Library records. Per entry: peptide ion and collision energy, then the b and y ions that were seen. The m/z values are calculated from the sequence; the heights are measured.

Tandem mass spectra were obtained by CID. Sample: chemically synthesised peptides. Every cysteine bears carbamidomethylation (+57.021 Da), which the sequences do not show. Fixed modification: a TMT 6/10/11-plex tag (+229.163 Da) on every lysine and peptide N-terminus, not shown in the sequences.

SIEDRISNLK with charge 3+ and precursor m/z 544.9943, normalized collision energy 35
(188.642 10)[y1²⁺] (317.202 60)[b1] (376.276 220)[y1] (402.263 30)[y5²⁺] (415.732 180)[b5²⁺]
(430.286 80)[b2] (472.274 20)[b6²⁺] (480.314 840)[y6²⁺] (489.360 110)[y2] (515.790 10)[b7²⁺]
(537.827 1000)[y7²⁺] (559.329 500)[b3] (572.812 60)[b8²⁺] (602.348 50)[y8²⁺] (603.403 90)[y3]
(629.354 60)[b9²⁺] (658.890 80)[y9²⁺] (674.356 370)[b4] (690.435 170)[y4] (803.519 130)[y5]

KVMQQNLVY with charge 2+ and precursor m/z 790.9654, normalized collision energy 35
(473.301 10)[b4²⁺] (537.331 40)[b5²⁺] (587.428 20)[b1] (594.352 320)[b6²⁺] (636.335 70)[y5]
(650.894 790)[b7²⁺] (686.497 60)[b2] (700.428 1000)[b8²⁺] (817.537 10)[b3] (945.596 20)[b4]
(1073.654 20)[b5]

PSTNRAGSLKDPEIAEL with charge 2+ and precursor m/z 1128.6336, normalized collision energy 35
(671.361 40)[y6] (672.385 10)[y10²⁺] (735.943 30)[b10²⁺] (736.414 30)[y12²⁺] (785.447 40)[b5]
(793.457 1000)[b11²⁺] (906.504 100)[b13²⁺] (922.010 20)[y15²⁺] (963.046 50)[b14²⁺] (998.565 60)[b15²⁺]
(1000.537 10)[b8] (1063.086 210)[b16²⁺] (1113.621 10)[b9] (1471.821 10)[y12] (1585.906 150)[b11]

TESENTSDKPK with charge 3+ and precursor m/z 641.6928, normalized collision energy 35
(331.218 30)[b1] (376.276 230)[y1] (415.797 1000)[y3²⁺] (460.260 70)[b2] (473.328 260)[y2]
(516.826 40)[y5²⁺] (547.292 30)[b3] (567.350 40)[y6²⁺] (624.372 160)[y7²⁺] (676.335 90)[b4]
(688.893 30)[y8²⁺] (725.875 250)[b9²⁺] (732.409 130)[y9²⁺] (774.401 20)[b10²⁺] (790.378 30)[b5]
(796.930 80)[y10²⁺] (830.586 40)[y3] (891.426 30)[b6] (978.458 20)[b7] (1032.645 20)[y5]
(1093.485 540)[b8]

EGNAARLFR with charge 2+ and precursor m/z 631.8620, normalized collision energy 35
(322.187 30)[y2] (359.213 150)[b1] (414.730 90)[b6²⁺] (416.234 30)[b2] (435.271 70)[y3]
(452.759 280)[y8²⁺] (471.272 40)[b7²⁺] (530.277 100)[b3] (544.806 160)[b8²⁺] (591.373 50)[y4]
(601.314 1000)[b4] (662.410 20)[y5] (672.351 60)[b5] (733.447 60)[y6] (828.453 60)[b6]
(847.490 20)[y7] (904.511 160)[y8] (941.537 30)[b7] (1088.605 170)[b8]

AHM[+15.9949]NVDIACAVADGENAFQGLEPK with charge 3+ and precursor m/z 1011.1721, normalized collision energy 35
(376.276 40)[y1] (473.328 290)[y2] (513.766 10)[b7²⁺] (549.284 20)[b8²⁺] (585.302 10)[b3]
(602.371 70)[y3] (629.299 20)[b9²⁺] (664.818 40)[b10²⁺] (709.878 10)[y11²⁺] (714.352 30)[b11²⁺]
(715.455 30)[y4] (749.871 20)[b12²⁺] (767.391 10)[y12²⁺] (772.477 90)[y5] (798.413 10)[b5]
(807.384 50)[b13²⁺] (835.895 10)[b14²⁺] (900.535 70)[y6] (913.440 20)[b6] (957.438 90)[b16²⁺]
(992.956 80)[b17²⁺] (1026.524 10)[b7] (1047.604 50)[y7] (1066.491 80)[b18²⁺] (1097.561 20)[b8]
(1117.552 10)[y19²⁺] (1118.641 20)[y8] (1130.520 160)[b19²⁺] (1159.031 50)[b20²⁺] (1215.573 220)[b21²⁺]
(1232.684 20)[y9] (1257.592 10)[b9] (1280.094 1000)[b22²⁺] (1328.629 20)[b10] (1418.748 20)[y11]
(1427.697 30)[b11] (1498.734 10)[b12] (1533.775 20)[y12] (1604.812 10)[y13] (1613.761 20)[b13]

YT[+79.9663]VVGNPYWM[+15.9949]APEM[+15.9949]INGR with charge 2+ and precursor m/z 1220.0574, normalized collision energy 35
(346.183 20)[y3] (393.234 120)[b1] (459.267 40)[y4] (574.248 210)[b2] (606.303 110)[y5]
(673.316 150)[b3] (700.310 10)[y11²⁺] (735.345 20)[y6] (748.837 20)[y12²⁺] (772.384 690)[b4]
(829.406 220)[b5] (832.398 520)[y7] (834.369 30)[y14²⁺] (903.435 340)[y8] (933.437 20)[y16²⁺]
(943.449 1000)[b6] (1040.502 40)[b7] (1050.471 200)[y9] (1203.565 140)[b8] (1236.550 180)[y10]
(1389.644 190)[b9] (1399.613 50)[y11] (1496.666 880)[y12] (1536.680 170)[b10] (1607.717 260)[b11]
(1610.709 170)[y13] (1667.730 620)[y14] (1704.769 30)[b12] (1766.799 380)[y15] (1833.812 60)[b13]
(1865.867 320)[y16]

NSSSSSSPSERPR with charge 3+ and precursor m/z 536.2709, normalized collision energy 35
(175.119 156)[y1] (214.640 583)[y3²⁺] (272.172 427)[y2] (279.161 31)[y4²⁺] (322.677 62)[y5²⁺]
(344.213 135)[b1] (371.204 938)[y6²⁺] (414.720 312)[y7²⁺] (428.273 125)[y3] (431.245 156)[b2]
(458.236 510)[y8²⁺] (501.752 167)[y9²⁺] (518.277 1000)[b3] (545.268 62)[y10²⁺] (557.315 52)[y4]
(588.784 83)[y11²⁺] (605.309 344)[b4] (632.300 198)[y12²⁺] (644.347 135)[y5] (668.321 458)[b11²⁺]
(692.341 531)[b5] (716.847 427)[b12²⁺] (741.400 708)[y6] (779.373 448)[b6] (828.432 135)[y7]
(866.405 625)[b7] (915.464 42)[y8] (1002.496 31)[y9] (1050.490 10)[b9] (1179.533 354)[b10]

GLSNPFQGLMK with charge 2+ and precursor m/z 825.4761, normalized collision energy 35
(287.192 55)[b1] (376.276 877)[y1] (400.276 164)[b2] (476.778 41)[y6²⁺] (487.308 205)[b3]
(507.316 274)[y2] (525.304 55)[y7²⁺] (582.326 55)[y8²⁺] (601.351 794)[b4] (620.400 123)[y3]
(677.422 575)[y4] (682.384 14)[y10²⁺] (698.403 123)[b5] (805.480 247)[y5] (845.472 96)[b6]
(952.549 82)[y6] (973.530 315)[b7] (1030.552 151)[b8] (1049.602 1000)[y7] (1143.636 288)[b9]
(1163.644 219)[y8] (1250.677 288)[y9] (1274.677 534)[b10] (1363.760 27)[y10]

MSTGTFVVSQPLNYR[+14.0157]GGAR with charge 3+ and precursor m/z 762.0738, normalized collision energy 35
(303.178 20)[y3] (347.193 20)[y6²⁺] (360.199 150)[y4] (361.211 130)[b1] (404.215 50)[y7²⁺]
(448.243 80)[b2] (460.757 20)[y8²⁺] (509.283 130)[y9²⁺] (530.316 10)[y5] (549.290 60)[b3]
(573.312 30)[y10²⁺] (606.312 80)[b4] (616.828 90)[y11²⁺] (666.363 100)[y12²⁺] (693.379 10)[y6]
(707.360 320)[b5] (715.897 100)[y13²⁺] (789.431 100)[y14²⁺] (807.422 20)[y7] (839.955 70)[y15²⁺]
(854.428 760)[b6] (868.466 220)[y16²⁺] (918.989 230)[y17²⁺] (920.506 50)[y8] (953.496 740)[b7]
(963.011 1000)[b15²⁺] (991.522 30)[b16²⁺] (1017.559 140)[y9] (1020.033 140)[b17²⁺] (1052.565 240)[b8]
(1055.551 530)[b18²⁺] (1139.597 90)[b9] (1145.617 20)[y10] (1232.649 30)[y11] (1267.655 110)[b10]
(1331.718 10)[y12] (1477.792 10)[b12]

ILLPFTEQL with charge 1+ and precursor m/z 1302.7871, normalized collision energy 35
(456.338 60)[b2] (490.251 20)[y4] (569.422 150)[b3] (734.372 110)[y6] (813.544 30)[b5]
(847.456 60)[y7] (914.591 40)[b6] (960.540 60)[y8] (1043.634 130)[b7] (1171.692 1000)[b8]

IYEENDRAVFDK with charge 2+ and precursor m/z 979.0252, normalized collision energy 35
(343.254 80)[b1] (376.276 550)[y1] (482.793 40)[y6²⁺] (491.303 40)[y2] (506.318 60)[b2]
(575.291 20)[b7²⁺] (597.327 40)[y8²⁺] (635.360 110)[b3] (638.371 70)[y3] (660.343 30)[b9²⁺]
(661.849 80)[y9²⁺] (726.370 30)[y10²⁺] (733.878 30)[b10²⁺] (737.440 50)[y4] (764.403 110)[b4]
(791.391 1000)[b11²⁺] (807.902 50)[y11²⁺] (808.477 120)[y5] (878.446 50)[b5] (964.578 470)[y6]
(993.473 510)[b6] (1079.605 30)[y7] (1149.574 70)[b7] (1193.648 80)[y8] (1220.611 20)[b8]
(1319.679 70)[b9] (1322.690 90)[y9] (1451.733 30)[y10] (1466.748 50)[b10] (1581.775 980)[b11]
(1614.796 110)[y11]